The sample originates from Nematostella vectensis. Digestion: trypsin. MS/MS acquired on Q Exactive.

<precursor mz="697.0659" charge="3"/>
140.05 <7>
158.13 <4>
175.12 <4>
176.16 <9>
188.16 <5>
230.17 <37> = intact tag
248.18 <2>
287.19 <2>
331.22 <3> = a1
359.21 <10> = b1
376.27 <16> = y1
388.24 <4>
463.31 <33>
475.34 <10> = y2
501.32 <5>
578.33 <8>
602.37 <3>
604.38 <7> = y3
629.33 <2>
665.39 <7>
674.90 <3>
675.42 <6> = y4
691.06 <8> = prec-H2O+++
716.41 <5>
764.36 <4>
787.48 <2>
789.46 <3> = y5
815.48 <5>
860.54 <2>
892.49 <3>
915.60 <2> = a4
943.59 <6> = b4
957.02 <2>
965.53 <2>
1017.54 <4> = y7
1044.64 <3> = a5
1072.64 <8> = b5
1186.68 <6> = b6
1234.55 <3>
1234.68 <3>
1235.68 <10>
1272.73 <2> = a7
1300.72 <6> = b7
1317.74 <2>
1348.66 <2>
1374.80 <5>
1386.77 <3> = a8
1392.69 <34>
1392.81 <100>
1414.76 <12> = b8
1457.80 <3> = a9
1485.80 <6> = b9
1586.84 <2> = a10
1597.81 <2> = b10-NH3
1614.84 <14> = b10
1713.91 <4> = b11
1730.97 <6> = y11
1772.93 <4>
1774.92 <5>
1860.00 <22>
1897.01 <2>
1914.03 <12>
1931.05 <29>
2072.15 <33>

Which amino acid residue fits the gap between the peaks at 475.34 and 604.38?
Gap: 129.04 | Match: glutamate (E) | Residue mass: 129.04

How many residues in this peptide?
12 residues in total.

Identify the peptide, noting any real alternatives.
(tmt)-ELNK(tmt)ENNNAEVK(tmt) (prob. 99%)

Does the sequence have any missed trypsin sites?
1 missed: after K4.

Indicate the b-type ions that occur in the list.
b1, b4, b5, b6, b7, b8, b9, b10 and b11.

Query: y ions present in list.
y1, y2, y3, y4, y5, y7 and y11.

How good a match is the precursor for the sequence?
With a calculated m/z of 697.0667, the error comes to -1.2 ppm.